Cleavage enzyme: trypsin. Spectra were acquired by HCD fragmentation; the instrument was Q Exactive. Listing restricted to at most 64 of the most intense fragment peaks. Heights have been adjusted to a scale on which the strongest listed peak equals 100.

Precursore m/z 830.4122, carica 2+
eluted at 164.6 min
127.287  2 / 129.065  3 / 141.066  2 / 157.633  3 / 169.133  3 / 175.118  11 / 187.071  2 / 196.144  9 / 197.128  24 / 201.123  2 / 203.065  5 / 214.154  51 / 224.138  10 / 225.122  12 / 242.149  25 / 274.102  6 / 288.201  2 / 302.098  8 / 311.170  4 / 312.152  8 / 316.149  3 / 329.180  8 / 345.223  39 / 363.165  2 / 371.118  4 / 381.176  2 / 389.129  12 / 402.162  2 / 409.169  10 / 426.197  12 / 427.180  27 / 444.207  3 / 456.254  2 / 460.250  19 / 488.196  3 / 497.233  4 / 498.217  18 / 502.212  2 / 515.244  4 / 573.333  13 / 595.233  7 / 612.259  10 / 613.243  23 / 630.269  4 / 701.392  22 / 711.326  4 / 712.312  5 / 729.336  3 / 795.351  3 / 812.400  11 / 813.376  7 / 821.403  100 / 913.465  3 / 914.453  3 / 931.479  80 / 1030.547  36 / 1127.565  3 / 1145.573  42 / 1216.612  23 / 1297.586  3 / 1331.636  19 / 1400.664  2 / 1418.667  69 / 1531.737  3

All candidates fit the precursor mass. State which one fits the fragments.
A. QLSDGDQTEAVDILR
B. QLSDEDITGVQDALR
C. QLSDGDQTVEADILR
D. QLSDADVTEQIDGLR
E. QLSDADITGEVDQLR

Option D. In terms of matched b and y ions, the counts are 9 for A, 10 for B, 9 for C, 18 for D and 13 for E.

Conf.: 0.99
Interpreted peaks: 175.12: y1, 187.07: internal DA, 201.12: internal LS, 203.07: internal SD, 214.15: a2, 224.14: b2-H2O, 225.12: b2-NH3, 242.15: b2, 274.10: internal SDA, 288.20: y2, 302.10: internal DAD, 311.17: b3-H2O, 312.15: b3-NH3, 316.15: internal LSD, 329.18: b3, 345.22: y3, 389.13: internal SDAD, 426.20: b4-H2O, 427.18: b4-NH3, 444.21: b4, 460.25: y4, 497.23: b5-H2O, 498.22: b5-NH3, 515.24: b5, 573.33: y5, 612.26: b6-H2O, 613.24: b6-NH3, 630.27: b6, 701.39: y6, 711.33: b7-H2O, 712.31: b7-NH3, 729.34: b7, 821.40: parent-H2O 2+, 913.47: y8-H2O, 914.45: y8-NH3, 931.48: y8, 1030.55: y9, 1127.57: y10-H2O, 1145.57: y10, 1216.61: y11, 1297.59: b12-H2O, 1331.64: y12, 1400.66: y13-H2O, 1418.67: y13